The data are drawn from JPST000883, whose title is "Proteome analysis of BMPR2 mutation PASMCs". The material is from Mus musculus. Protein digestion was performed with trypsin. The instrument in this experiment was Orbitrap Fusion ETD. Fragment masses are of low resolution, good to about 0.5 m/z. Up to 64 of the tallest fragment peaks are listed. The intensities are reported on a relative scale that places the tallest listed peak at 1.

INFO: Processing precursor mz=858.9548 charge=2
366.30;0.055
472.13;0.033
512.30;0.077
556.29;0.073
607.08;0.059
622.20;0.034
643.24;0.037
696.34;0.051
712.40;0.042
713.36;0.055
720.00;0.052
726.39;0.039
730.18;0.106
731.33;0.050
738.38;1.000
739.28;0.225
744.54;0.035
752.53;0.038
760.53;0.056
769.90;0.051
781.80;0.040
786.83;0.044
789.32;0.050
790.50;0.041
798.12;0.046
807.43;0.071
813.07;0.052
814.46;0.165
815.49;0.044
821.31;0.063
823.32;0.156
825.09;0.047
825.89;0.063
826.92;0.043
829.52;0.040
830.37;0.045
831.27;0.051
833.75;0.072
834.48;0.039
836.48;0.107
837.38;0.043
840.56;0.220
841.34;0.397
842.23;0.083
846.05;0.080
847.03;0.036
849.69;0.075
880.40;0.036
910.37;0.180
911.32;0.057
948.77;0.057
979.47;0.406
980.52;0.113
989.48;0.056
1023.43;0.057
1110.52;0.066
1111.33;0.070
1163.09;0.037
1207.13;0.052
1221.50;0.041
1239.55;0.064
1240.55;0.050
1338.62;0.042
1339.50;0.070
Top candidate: LKHVESIGDPEHISR (0.99)
Monoisotopic mass: 1715.8955 Da
Intensity explained: 44%
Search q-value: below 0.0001
Species: Mus musculus
Precursor neutral mass: 1715.895 Da
Residues the ladder does not order: L1-H3, G8-D9, P10-E11, H12-R15
Ions assigned:
512.30: y4
738.38: y6
910.37: y8
1023.43: y9
1110.52: y10
1239.55: y11
1338.62: y12
807.43: b7
979.47: b9
1221.50: y11-H2O
836.48: a8
739.28: y6 13C
911.32: y8 13C
980.52: b9 13C
1240.55: y11 13C